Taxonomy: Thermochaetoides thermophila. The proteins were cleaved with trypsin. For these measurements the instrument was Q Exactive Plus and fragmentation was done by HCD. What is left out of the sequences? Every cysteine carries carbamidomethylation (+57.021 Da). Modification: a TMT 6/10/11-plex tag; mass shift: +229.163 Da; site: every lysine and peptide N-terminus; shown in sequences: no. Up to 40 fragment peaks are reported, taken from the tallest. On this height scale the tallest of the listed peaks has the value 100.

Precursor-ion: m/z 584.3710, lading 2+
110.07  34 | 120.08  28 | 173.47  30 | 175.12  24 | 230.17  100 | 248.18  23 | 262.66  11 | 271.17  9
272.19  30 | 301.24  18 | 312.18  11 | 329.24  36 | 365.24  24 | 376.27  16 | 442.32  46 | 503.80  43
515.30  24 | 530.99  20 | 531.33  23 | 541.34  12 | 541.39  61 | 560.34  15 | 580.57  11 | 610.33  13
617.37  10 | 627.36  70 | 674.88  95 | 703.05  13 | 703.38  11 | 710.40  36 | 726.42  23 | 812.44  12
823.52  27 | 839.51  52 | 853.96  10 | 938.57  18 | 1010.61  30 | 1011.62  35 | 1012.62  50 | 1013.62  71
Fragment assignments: 175.12 (y1+), 627.36 (y7+), 726.42 (y8+), 839.51 (y9+), 329.24 (b1+), 442.32 (b2+), 541.39 (b3+), 823.52 (b7+), 610.33 (y7-NH3+), 301.24 (a1+), 230.17 (cleaved tag)
ID: VLVPGAGLGR
How sure: very high, 99%
Runners-up: n/a
Mods: only the fixed ones | Molecular formula: C50[13C]4H95N14[15N]O13 | Monoisotopic mass: 1166.7338 Da | Error: -5.5 ppm | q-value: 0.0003 | Neutral mass: 1166.727 Da | Order taken from the database: P4-G7, L8-G9